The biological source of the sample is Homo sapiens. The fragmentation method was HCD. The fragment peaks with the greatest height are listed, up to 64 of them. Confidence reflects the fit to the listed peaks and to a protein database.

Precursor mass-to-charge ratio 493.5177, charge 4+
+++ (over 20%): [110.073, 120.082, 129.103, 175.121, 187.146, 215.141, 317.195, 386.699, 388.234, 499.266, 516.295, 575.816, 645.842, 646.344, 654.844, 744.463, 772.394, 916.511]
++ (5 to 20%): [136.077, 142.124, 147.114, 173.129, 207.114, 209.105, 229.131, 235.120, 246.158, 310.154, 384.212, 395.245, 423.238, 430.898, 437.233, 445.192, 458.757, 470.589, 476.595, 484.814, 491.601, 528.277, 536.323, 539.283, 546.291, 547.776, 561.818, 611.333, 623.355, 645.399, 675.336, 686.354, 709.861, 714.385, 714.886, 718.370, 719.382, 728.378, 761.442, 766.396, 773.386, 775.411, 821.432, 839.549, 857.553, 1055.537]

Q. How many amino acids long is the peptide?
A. A total of 19 residues.

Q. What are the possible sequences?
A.
  LTAHLGSVHPHASFQAAAR	99%

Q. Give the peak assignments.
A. immonium H at 110.073; immonium F at 120.082; y1 at 175.121; a2 at 187.146; internal AH at 209.105; b2 at 215.141; y2-NH3 at 229.131; internal HP at 235.120; y2 at 246.158; internal TAH at 310.154; y3 at 317.195; b11^3 at 384.212; y4 at 388.234; a4 at 395.245; b4 at 423.238; b9^2 at 458.757; y5-NH3 at 499.266; y5 at 516.295; y10^2 at 528.277; b5 at 536.323; b11^2 at 575.816; b12^2 at 611.333; b13-H2O^2 at 645.842; y12^2 at 646.344; b13^2 at 654.844; y14-NH3^2 at 709.861; y14^2 at 718.370; b14-H2O^2 at 719.382; b14^2 at 728.378; b8-H2O at 761.442; y15-NH3^2 at 766.396; y8 at 821.432; b9 at 916.511; y10 at 1055.537